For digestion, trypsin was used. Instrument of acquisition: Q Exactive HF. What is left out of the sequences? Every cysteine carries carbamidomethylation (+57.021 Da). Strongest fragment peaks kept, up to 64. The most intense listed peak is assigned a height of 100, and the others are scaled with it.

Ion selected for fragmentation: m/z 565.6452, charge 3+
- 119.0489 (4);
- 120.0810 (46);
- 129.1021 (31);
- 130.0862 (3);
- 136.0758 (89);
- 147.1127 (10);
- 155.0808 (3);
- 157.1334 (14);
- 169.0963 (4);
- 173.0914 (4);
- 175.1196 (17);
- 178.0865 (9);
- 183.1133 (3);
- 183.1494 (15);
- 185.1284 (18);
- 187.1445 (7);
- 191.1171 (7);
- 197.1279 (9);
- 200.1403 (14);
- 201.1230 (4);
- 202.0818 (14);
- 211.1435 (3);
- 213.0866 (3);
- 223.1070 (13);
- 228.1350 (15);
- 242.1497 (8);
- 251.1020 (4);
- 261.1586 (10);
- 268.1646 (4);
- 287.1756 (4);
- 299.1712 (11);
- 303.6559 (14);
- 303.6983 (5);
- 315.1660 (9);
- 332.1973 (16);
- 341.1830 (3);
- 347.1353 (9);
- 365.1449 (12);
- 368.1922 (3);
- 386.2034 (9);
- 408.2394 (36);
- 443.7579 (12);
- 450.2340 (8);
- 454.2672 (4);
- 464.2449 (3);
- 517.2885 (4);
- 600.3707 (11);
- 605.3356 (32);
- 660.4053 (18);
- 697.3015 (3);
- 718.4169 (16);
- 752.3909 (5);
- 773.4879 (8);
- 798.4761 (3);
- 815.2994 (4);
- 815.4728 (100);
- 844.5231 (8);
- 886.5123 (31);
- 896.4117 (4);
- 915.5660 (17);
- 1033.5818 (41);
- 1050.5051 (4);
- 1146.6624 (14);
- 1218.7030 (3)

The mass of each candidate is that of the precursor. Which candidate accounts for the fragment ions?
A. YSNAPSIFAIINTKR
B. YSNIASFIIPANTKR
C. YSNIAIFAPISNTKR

The answer is C. Ion types: b and y; matched: 3 for A, 4 for B and 12 for C.

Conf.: almost certain, 99%
Labelled peaks: 175.1196 -> y1; 605.3356 -> y5; 718.4169 -> y6; 815.4728 -> y7; 408.2394 -> y7 2+; 886.5123 -> y8; 443.7579 -> y8 2+; 1033.5818 -> y9; 517.2885 -> y9 2+; 1146.6624 -> y10; 251.1020 -> b2; 365.1449 -> b3; 347.1353 -> b3-H2O; 752.3909 -> b14-NH3 2+; 223.1070 -> a2; 157.1334 -> internal IA-CO; 169.0963 -> internal AP; 183.1133 -> internal IS-H2O; 183.1494 -> internal PI-CO; 185.1284 -> internal IA; 200.1403 -> internal NI-CO; 201.1230 -> internal IS; 202.0818 -> internal SN; 211.1435 -> internal PI; 228.1350 -> internal NI; 261.1586 -> internal IF; 299.1712 -> internal NIA; 315.1660 -> internal SNI; 332.1973 -> internal AIF; 386.2034 -> internal SNIA; 120.0810 -> imm. F; 136.0758 -> imm. Y